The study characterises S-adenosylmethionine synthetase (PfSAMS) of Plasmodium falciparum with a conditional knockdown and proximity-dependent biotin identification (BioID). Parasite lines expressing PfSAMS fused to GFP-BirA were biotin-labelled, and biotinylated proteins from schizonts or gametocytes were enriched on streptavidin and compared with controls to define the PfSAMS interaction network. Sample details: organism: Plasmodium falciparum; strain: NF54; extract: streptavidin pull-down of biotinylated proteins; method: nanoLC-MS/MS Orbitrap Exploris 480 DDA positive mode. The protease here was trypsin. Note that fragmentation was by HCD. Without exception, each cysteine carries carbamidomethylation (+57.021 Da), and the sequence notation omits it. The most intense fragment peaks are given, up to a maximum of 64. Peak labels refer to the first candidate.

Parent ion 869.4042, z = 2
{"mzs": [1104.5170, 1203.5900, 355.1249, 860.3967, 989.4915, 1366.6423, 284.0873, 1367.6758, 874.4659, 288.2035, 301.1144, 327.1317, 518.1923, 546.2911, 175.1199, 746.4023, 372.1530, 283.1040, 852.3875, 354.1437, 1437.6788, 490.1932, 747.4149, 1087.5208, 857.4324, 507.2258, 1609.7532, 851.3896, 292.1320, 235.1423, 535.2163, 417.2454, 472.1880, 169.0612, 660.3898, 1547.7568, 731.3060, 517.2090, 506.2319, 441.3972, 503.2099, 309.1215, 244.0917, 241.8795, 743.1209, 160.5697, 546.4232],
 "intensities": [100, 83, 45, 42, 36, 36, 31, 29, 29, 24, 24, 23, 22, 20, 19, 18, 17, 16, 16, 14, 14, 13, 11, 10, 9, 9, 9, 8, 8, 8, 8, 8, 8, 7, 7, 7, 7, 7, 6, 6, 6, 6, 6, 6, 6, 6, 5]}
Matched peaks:
- y(1), 175.1199
- y(2), 288.2035
- y(3), 417.2454
- y(4), 546.2911
- y(6), 746.4023
- y(7), 874.4659
- y(8), 989.4915
- y(9), 1104.5170
- y(10), 1203.5900
- y(11), 1366.6423
- y(12), 1437.6788
- y(14), 1609.7532
- b(3), 301.1144
- b(4), 372.1530
- b(5), 535.2163
- y(7)-NH3, 857.4324
- b(2)-NH3, 169.0612
- b(3)-H2O, 283.1040
- b(3)-NH3, 284.0873
- b(4)-H2O, 354.1437
- b(4)-NH3, 355.1249
- b(5)-H2O, 517.2090
- b(5)-NH3, 518.1923
- b(7)-H2O, 731.3060
- parent-H2O(2+), 860.3967
- int(DQ), 244.0917
Best candidate: QGDAYVDDQSIEEIR
Estimated confidence: near certain, 99%
Modified residues: none | Calculated monoisotopic mass: 1736.7853 Da | Explained intensity: 76% | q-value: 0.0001 | Order not fixed by the main ion series: G2-D3, S10-I11